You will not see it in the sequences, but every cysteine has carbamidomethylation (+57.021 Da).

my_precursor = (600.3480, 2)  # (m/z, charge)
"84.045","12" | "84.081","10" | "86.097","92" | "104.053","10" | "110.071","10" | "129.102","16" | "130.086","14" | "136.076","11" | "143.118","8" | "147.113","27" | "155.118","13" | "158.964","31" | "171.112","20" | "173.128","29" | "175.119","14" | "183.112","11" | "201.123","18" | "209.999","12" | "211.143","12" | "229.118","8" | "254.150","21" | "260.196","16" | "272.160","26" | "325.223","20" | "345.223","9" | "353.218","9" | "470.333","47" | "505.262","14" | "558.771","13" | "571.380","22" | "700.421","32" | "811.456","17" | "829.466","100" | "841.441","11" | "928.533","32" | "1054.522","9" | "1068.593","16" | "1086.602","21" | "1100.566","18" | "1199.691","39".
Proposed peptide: LGTVEETPLIK - 99%
Modified residues: none
Theoretical neutral mass: 1198.6809 Da
Precursor mass error: +0.5 ppm
Explained intensity: 77%
Bonds covered: 9 of 10
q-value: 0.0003
Peak identities: 829.47 is y7; 86.10 is L/I immonium; 470.33 is y4; 1199.69 is precursor; 928.53 is y8; 700.42 is y6; 173.13 is int TV-CO; 147.11 is y1; 272.16 is b3; 571.38 is y5; 1086.60 is y10; 254.15 is b3-H2O; 171.11 is b2; 201.12 is int TV; 811.46 is y7-H2O; 260.20 is y2; 129.10 is y1-H2O; 1068.59 is y10-H2O; 130.09 is y1-NH3; 84.05 is E-H2O immonium; 211.14 is int PL; 183.11 is int TV-H2O; 84.08 is K-NH3 immonium; 353.22 is b4-H2O; 229.12 is int VE; 143.12 is a2

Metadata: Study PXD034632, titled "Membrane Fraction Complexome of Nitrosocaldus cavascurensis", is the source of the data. The sample analysed here came from Candidatus Nitrosocaldus cavascurensis. The sample: material: cell membrane fraction; medium: freshwater medium with 1 mM ammonium chloride and 1 mM pyruvate; setting: bioreactor batch culture at 68 °C, pH 7.0; extract: n-dodecyl-beta-D-maltoside solubilized membrane proteins, blue-native PAGE gel bands. The peptides come from proteins digested with trypsin. The experiment used Q Exactive HF as its mass spectrometer. Note that fragments of known charge are reported as if singly charged.